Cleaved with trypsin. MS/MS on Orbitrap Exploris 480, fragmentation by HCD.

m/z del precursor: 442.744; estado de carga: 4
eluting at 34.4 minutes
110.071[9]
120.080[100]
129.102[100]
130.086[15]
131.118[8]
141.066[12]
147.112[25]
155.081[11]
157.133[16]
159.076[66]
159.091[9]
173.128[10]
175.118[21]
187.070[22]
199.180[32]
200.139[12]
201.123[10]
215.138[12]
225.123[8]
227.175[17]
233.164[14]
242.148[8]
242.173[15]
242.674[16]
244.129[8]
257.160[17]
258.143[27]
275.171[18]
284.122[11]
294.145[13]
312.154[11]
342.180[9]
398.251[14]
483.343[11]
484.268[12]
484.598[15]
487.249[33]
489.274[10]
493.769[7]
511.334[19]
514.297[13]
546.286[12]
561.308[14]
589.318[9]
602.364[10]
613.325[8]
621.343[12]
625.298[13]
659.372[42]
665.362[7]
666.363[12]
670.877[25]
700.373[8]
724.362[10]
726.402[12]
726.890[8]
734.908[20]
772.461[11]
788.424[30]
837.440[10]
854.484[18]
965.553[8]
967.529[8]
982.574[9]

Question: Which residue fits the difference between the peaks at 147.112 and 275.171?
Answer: The separation is 128.059, consistent with glutamine (Q) at residue mass 128.059.

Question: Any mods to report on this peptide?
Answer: Negative.

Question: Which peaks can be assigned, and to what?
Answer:
y1-H2O	129.10
a2	159.08
y4	487.25
y2-NH3	258.14
y1	147.11
y11²⁺	670.88
b2	187.07
y12²⁺	734.91
y2	275.17
y2-H2O	257.16
y1-NH3	130.09
y10²⁺	621.34
y12-NH3²⁺	726.40
y4²⁺	244.13

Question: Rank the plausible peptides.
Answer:
  DAIQVVREELKPDQK | 99%

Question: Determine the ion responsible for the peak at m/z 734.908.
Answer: The peak at m/z 734.908 belongs to y12²⁺, i.e. the last 12 residues (QVVREELKPDQK), charge 2+.

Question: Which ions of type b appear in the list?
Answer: b2.

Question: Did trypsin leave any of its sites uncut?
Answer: After R7; 1 in total.

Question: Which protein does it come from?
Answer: Signal recognition particle subunit SRP68 (SRP68, Q9UHB9), residues 346 to 360.